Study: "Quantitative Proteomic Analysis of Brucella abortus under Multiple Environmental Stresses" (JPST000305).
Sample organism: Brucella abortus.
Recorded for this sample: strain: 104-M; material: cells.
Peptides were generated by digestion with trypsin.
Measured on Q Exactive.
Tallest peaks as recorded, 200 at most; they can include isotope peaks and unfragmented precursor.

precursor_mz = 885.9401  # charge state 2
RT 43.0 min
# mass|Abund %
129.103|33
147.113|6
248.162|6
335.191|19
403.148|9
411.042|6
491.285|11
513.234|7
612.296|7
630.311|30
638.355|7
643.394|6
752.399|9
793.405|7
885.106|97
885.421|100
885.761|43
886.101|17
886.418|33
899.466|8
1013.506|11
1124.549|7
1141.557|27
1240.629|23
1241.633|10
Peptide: ADTDKVQNFNFGVSTK
How sure: 99%
Modifications: none
Elemental formula: C77H119N21O27
Calculated monoisotopic mass: 1769.8584 Da
Error: +4.1 ppm
Explained intensity: 43%
Protein: Outer membrane protein assembly factor BamA (bamA, Q57CY5)
Position in protein: 765-780
Precursor neutral mass: 1769.866 Da
Fragment annotation: y1-18 129.10, y1 147.11, y2 248.16, y3 335.19, b4 403.15, y5 491.29, b5-18 513.23, b6-18 612.30, b6 630.31, y6 638.36, y7 752.40, y8 899.47, y9 1013.51, y10-17 1124.55, y10 1141.56, y11 1240.63, y11 M+1 1241.63